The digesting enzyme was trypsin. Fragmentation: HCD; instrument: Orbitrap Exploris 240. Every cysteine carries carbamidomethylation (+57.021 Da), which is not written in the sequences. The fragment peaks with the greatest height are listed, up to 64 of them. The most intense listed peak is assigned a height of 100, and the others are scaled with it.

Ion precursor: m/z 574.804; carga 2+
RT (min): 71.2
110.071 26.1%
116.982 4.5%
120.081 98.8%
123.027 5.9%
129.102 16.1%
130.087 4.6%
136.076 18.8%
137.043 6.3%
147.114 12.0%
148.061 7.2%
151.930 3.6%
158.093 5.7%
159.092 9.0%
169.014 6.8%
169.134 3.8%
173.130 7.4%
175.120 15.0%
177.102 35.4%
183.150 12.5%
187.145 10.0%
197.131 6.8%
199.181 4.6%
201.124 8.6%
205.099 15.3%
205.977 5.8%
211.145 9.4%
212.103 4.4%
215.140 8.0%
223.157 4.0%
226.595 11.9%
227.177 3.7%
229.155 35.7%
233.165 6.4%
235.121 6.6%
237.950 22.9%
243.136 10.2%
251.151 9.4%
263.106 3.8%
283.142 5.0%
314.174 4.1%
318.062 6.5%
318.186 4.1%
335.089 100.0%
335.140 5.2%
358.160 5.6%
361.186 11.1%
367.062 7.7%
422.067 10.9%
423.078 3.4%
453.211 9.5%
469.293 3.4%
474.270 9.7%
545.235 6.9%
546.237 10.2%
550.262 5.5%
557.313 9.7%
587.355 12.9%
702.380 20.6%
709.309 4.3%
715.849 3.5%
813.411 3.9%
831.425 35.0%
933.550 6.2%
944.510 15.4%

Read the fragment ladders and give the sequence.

Precursor m/z 574.804 at 2+ works out to 1147.593 Da neutral mass.

y ladder from the C-terminus, baseline water + proton = 19.018:
y1 175.120: +156.102 = R
y? 361.186: +186.066 = a gap (could be W, or A + D, or E + G, in either order)
y? 474.270: +113.084 = L/I
y? 587.355: +113.085 = L/I
y? 702.380: +115.025 = D
y? 831.425: +129.045 = E
y? 944.510: +113.085 = L/I
MH+ exceeds the last y ion by 204.09, corresponding to a gap (could be F + G, in either order)

The b ions, taken from the N-terminus, build up from a proton (1.007):
b2 205.099: +204.092 = a gap (could be F + G, in either order)
b3 318.186: +113.087 = L/I

Partial sequence: <204.092>LEDLL<186.066>R. Any L could be I.

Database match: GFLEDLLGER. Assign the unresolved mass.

204.092 Da is GF, whose residues add up to 204.090.
186.066 Da is GE, whose residues add up to 186.064.
Peptide mass: 1147.587 Da (calculated).

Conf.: 99%
Labelled peaks: 175.120 [y1], 361.186 [y3], 474.270 [y4], 587.355 [y5], 702.380 [y6], 831.425 [y7], 944.510 [y8], 205.099 [b2], 318.186 [b3], 158.093 [y1-NH3], 813.411 [y7-H2O], 177.102 [a2], 120.081 [immonium F]